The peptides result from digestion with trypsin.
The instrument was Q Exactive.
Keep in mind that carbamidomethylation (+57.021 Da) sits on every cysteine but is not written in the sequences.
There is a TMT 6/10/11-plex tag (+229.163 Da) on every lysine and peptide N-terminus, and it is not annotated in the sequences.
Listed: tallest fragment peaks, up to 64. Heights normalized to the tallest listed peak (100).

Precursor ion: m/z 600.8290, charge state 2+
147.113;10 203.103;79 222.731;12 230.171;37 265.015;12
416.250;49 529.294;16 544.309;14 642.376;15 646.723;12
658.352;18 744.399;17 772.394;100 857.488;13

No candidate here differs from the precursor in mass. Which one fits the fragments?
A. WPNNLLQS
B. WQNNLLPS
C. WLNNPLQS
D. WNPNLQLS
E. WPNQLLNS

Candidate B: WQNNLLPS. Matching the b and y ions to the spectrum gives 1 for A, 5 for B, 1 for C, 1 for D and 1 for E.

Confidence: 98%
Annotation:
203.103	y2
230.171	whole tag
416.250	b1
544.309	b2
658.352	b3
744.399	a4
772.394	b4